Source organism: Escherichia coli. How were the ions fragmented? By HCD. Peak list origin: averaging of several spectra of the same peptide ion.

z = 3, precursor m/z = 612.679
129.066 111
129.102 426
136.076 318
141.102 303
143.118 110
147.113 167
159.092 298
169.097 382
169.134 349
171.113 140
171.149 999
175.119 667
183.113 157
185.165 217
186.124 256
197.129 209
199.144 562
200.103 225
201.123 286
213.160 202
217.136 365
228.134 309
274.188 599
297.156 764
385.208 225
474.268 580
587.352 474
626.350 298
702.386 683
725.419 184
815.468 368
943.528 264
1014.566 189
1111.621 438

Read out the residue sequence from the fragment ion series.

Precursor record: m/z 612.679 | charge 3+ | neutral mass 1835.015 Da.

y ladder, read from the C-terminal end, beginning with water plus a proton (19.018):
y1 175.119: +156.101 = R
y2 274.188: +99.069 = V
y4 474.268: +200.080 = a gap consistent with A + E, or C + P
y5 587.352: +113.084 = L/I
y6 702.386: +115.034 = a mass that would fit D
y7 815.468: +113.082 = L/I
y8 943.528: +128.060 = Q
y9 1014.566: +71.038 = A
y10 1111.621: +97.055 = P
Gap from the last y ion to MH+: 724.40 = a stretch that the mass alone does not identify

b series read N-terminus first; origin at a proton (1.007):
b2 199.144: +198.137 = a mass that would fit V + V
b 385.208: +186.064 = a gap consistent with W, or A + D, or E + G
b 626.350: +241.142 = a gap consistent with L/I + Q
b 725.419: +99.069 = V

Putting the steps together: [198.137][186.064][241.142]VPAQL[115.034]L[200.080]VR. This is not a full sequence. I and L are not distinguished.

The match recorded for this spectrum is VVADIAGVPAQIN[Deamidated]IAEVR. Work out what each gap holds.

198.137 Da is VV, whose residues add up to 198.137.
186.064 Da is AD, whose residues add up to 186.064.
241.142 Da is IAG, whose residues add up to 241.143.
115.034 Da is N[Deamidated], whose residues add up to 115.027.
200.080 Da is AE, whose residues add up to 200.080.
Its calculated mass is 1835.015 Da, and the precursor gives 1835.015.

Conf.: 99%
Annotation:
129.066	internal AG
141.102	internal PA-CO
143.118	internal VA-CO
169.097	internal PA
169.134	internal VP-CO
171.113	internal VA
171.149	a2+
175.119	y1+
197.129	internal VP
199.144	b2+
200.103	internal AQ
228.134	internal AGV
274.188	y2+
297.156	internal PAQ
385.208	b4+
474.268	y4+
587.352	y5+
626.350	b7+
702.386	y6+
725.419	b8+
815.468	y7+
943.528	y8+
1014.566	y9+
1111.621	y10+